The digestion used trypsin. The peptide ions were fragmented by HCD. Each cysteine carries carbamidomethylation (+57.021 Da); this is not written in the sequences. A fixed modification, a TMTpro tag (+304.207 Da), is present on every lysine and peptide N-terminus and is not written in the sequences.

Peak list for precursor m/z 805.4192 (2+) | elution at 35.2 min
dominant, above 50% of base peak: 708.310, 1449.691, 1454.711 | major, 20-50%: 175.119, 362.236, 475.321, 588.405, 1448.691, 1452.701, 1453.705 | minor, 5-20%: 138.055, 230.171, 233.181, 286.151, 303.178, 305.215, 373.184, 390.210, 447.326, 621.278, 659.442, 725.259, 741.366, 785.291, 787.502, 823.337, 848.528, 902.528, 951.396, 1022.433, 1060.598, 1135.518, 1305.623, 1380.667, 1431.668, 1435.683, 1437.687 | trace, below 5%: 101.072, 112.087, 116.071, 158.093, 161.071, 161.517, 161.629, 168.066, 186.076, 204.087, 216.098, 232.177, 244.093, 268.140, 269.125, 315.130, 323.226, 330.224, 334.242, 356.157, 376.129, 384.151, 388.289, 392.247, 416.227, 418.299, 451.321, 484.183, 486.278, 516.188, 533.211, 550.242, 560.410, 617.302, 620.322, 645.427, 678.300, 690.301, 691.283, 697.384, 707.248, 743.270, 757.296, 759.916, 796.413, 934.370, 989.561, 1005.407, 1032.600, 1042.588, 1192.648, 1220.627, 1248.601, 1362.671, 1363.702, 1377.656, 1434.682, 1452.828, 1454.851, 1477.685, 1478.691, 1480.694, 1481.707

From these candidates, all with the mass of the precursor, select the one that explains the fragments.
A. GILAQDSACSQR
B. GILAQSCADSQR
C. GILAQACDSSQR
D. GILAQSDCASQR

Option A.

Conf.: 99%
Assignments: imm(Q) at 101.072; imm(R-NH3) at 112.087; y1-NH3 at 158.093; y1 at 175.119; SQ internal at 216.098; QD internal at 244.093; y2-NH3 at 286.151; y2 at 303.178; tag ion at 305.215; AQD internal at 315.130; a1 at 334.242; b1 at 362.236; y3-NH3 at 373.184; CSQ internal at 376.129; y3 at 390.210; a2 at 447.326; b2 at 475.321; y4-NH3 at 533.211; y4 at 550.242; a3 at 560.410; b3 at 588.405; y5 at 621.278; b4 at 659.442; y6-H2O at 690.301; y6-NH3 at 691.283; y6 at 708.310; b5 at 787.502; prec-H2O 2+ at 796.413; y7 at 823.337; b6 at 902.528; y8-NH3 at 934.370; y8 at 951.396; b7 at 989.561; y9-NH3 at 1005.407; y9 at 1022.433; a8 at 1032.600; b8-H2O at 1042.588; b8 at 1060.598; y10 at 1135.518; b9 at 1220.627; y11 at 1248.601